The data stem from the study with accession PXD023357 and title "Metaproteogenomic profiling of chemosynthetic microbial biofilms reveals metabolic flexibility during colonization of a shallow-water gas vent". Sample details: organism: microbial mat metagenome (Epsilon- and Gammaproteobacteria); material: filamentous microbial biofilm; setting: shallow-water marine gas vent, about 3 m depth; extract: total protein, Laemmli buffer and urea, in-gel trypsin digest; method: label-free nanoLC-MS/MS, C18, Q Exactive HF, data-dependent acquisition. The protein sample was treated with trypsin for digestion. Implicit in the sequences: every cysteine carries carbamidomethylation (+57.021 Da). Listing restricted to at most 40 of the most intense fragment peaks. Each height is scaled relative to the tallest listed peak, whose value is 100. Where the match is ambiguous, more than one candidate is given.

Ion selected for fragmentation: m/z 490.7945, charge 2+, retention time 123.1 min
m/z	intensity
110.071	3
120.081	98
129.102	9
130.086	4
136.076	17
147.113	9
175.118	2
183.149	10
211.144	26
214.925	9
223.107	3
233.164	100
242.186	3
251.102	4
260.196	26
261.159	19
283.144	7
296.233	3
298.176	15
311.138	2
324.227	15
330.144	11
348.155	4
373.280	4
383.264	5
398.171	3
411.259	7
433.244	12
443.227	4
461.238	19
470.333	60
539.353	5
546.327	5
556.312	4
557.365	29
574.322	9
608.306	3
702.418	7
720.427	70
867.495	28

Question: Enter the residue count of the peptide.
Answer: 8 residues.

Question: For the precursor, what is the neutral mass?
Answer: 979.574 Da. Working: subtract the proton mass 1.00728 from the m/z, then multiply by 2.

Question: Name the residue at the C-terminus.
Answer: Lysine [K].

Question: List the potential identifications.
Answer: LFYSPLIK
Match probability: 0.99
Lower-ranked matches: n/a

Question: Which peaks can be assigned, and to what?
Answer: [(120.08, "immonium F"), (129.10, "y(1)-H2O"), (130.09, "y(1)-NH3"), (136.08, "immonium Y"), (147.11, "y(1)"), (183.15, "int. PL-CO"), (211.14, "int. PL"), (223.11, "int. YS-CO"), (233.16, "a(2)"), (242.19, "y(2)-H2O"), (251.10, "int. YS"), (260.20, "y(2)"), (261.16, "b(2)"), (283.14, "int. FY-CO"), (298.18, "int. SPL"), (311.14, "int. FY"), (324.23, "int. PLI"), (330.14, "int. YSP-H2O"), (348.16, "int. YSP"), (373.28, "y(3)"), (398.17, "int. FYS"), (411.26, "int. SPLI"), (461.24, "int. YSPL"), (470.33, "y(4)"), (539.35, "y(5)-H2O"), (557.37, "y(5)"), (608.31, "b(5)"), (702.42, "y(6)-H2O"), (720.43, "y(6)"), (867.50, "y(7)")]

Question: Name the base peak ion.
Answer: The ion observed at m/z 233.164 is a(2). It represents the first 2 residues (LF), charge 1+, minus CO.

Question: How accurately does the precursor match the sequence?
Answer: The m/z calculates to 490.7944, so the error is +0.2 ppm.